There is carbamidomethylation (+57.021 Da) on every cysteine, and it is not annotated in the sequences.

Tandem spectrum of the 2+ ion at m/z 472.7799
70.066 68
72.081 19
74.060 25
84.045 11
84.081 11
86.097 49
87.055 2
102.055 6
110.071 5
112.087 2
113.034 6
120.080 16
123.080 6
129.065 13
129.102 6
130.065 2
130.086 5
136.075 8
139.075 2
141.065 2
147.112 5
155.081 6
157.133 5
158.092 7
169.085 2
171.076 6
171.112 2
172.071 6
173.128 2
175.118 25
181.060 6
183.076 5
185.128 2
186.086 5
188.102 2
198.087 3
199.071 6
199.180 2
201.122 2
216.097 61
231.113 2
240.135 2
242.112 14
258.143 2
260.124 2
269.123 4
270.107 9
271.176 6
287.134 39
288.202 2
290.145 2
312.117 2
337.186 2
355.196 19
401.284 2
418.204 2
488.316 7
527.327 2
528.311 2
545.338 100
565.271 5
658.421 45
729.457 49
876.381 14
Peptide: TNALGSILR - 99%
PTMs: none
Elemental formula: C40H73N13O13
Calculated monoisotopic mass: 943.5451 Da
Backbone bonds with an ion: 7 of 8
Protein match: Asparaginyl-tRNA synthetase (Nars2, Q8BGV0)
Protein positions: 149-157
Taxon: Mus musculus
Measured neutral mass: 943.545 Da
Residues the ladder does not order: T1-N2
Annotation: 545.34: y5, 216.10: b2, 86.10: immonium L/I, 729.46: y7, 658.42: y6, 287.13: b3, 74.06: a1, 175.12: y1, 270.11: b3-NH3, 158.09: y1-NH3, 488.32: y4, 199.07: b2-NH3, 271.18: y2-NH3, 157.13: int AL-CO, 186.09: int NA, 269.12: b3-H2O, 198.09: b2-H2O, 185.13: int AL, 188.10: a2, 87.06: immonium N, 288.20: y2, 258.14: int LGS, 173.13: int SI-CO, 527.33: y5-H2O, 240.14: int LGS-H2O, 171.11: int LG, 401.28: y3, 201.12: int SI, 112.09: immonium R-NH3, 528.31: y5-NH3

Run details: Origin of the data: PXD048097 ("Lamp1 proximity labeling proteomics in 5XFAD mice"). The sample analysed here came from Mus musculus. Cleavage enzyme: trypsin. Precursors were fragmented using HCD; instrument: Q Exactive.